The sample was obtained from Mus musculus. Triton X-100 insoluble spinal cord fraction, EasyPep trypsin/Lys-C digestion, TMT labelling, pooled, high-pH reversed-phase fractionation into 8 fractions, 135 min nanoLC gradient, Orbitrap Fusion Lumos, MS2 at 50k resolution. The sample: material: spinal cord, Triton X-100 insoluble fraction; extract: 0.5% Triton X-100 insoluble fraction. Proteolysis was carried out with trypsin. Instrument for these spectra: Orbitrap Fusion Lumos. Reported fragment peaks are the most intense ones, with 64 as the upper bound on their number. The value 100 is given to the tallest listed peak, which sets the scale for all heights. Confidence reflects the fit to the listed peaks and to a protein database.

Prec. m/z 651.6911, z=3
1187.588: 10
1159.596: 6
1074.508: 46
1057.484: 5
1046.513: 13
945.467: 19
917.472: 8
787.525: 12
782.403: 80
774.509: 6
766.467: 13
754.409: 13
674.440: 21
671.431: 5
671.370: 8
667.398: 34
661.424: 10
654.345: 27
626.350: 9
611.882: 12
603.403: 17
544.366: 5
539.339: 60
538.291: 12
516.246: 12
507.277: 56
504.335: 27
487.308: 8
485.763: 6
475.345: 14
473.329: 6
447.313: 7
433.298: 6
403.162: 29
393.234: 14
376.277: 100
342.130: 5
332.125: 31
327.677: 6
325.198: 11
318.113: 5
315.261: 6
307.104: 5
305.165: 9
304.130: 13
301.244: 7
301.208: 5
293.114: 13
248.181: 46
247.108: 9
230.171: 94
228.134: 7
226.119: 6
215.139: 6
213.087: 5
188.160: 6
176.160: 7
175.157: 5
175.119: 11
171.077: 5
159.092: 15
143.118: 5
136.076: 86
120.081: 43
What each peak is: y1 (376.28) | y2 (539.34) | y3 (667.40) | y4 (766.47) | b1 (393.23) | b2 (507.28) | b3 (654.35) | b4 (782.40) | b5 (945.47) | b6 (1074.51) | b7 (1187.59) | b6-NH3 (1057.48) | a3 (626.35) | a4 (754.41) | a5 (917.47) | a6 (1046.51) | a7 (1159.60) | VQ internal (228.13) | YE internal (293.11) | immonium F (120.08) | immonium Y (136.08) | whole tag (230.17)
Putative peptide: [TMT6plex]-YNFQYELVQYK[TMT6plex]
Probability: 99%
PTMs: a TMT 6/10/11-plex tag on the N-terminus and a TMT 6/10/11-plex tag on K11
Formula: C88[13C]8H139N17[15N]2O24
Precursor error: +3.3 ppm
Matched intensity: 63%
Source protein: UDP-glucose:glycoprotein glucosyltransferase 1 (Uggt1, Q6P5E4)
Position in protein: 1310-1320
Precursor neutral mass: 1952.051 Da